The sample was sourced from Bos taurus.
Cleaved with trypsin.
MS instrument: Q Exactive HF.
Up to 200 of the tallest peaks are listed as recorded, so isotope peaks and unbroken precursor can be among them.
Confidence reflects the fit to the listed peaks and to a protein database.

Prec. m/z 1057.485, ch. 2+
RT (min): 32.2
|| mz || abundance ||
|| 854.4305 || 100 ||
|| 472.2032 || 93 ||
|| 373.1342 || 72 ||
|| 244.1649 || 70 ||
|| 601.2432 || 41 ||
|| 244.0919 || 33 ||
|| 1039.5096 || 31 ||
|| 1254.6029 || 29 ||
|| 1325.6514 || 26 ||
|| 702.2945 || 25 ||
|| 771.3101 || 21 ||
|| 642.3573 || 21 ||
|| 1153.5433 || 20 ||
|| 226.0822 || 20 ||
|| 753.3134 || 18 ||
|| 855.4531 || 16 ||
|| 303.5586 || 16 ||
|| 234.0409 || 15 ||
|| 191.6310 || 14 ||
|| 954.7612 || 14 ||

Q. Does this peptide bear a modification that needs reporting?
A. Yes, this peptide has acetylation on the N-terminus.

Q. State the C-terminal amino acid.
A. Residue: lysine (K).

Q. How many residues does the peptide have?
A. 20 residues long.

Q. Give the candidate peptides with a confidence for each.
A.
1. (ac)-SNEVETSATNGQPDQQAAPK (0.99)

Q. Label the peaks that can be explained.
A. {"226.08": "b2-H2O", "244.09": "b2", "244.16": "y2", "373.13": "b3", "472.20": "b4", "601.24": "b5", "642.36": "y6", "702.29": "b6", "771.31": "b7-H2O", "854.43": "y8", "1039.51": "y10", "1153.54": "y11", "1254.60": "y12", "1325.65": "y13"}

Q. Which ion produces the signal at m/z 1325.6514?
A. m/z 1325.6514 is identified as y13, representing the last 13 residues (ATNGQPDQQAAPK), charge 1+.

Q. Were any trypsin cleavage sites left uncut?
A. No missed sites.

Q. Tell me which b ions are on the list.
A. b2, b3, b4, b5 and b6.

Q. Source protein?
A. DAB adaptor protein 2 (DAB2, F1N371), residues 2 to 21.